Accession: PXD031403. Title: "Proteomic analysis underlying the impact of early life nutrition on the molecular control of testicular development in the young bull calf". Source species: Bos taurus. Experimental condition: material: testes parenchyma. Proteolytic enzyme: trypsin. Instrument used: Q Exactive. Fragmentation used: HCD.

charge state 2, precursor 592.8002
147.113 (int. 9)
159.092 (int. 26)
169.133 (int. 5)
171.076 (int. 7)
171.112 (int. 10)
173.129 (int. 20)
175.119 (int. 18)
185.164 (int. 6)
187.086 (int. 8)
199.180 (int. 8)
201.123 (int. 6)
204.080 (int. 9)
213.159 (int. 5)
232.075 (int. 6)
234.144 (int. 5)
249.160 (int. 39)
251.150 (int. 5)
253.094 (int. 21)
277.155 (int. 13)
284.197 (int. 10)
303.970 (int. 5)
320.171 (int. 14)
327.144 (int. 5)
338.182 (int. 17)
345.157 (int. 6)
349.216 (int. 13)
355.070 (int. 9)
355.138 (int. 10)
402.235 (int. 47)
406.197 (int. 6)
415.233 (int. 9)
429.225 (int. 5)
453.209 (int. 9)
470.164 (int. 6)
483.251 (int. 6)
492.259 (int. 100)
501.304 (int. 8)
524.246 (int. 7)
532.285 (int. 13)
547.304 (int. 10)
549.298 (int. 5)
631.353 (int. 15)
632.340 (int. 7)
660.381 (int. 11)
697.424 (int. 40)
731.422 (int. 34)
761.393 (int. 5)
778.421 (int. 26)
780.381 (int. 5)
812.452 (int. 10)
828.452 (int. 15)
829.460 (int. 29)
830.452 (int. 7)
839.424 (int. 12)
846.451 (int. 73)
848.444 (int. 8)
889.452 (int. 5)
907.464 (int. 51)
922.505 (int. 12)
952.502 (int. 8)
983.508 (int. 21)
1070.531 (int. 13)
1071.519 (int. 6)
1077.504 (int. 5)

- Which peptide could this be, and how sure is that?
  * EGWDPVVPASK | 0.99

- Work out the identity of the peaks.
  147.113 is y1+, 159.092 is W immonium, 234.144 is y2+, 345.157 is a3+, 349.216 is y7++, 355.138 is b3-H2O+, 402.235 is y4+, 470.164 is b4-H2O+, 501.304 is y5+, 697.424 is y7+, 812.452 is y8+

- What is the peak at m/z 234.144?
  The ion at m/z 234.144 is y2+, corresponding to the last 2 residues (SK), charge 1+.

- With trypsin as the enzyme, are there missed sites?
  Count: 0.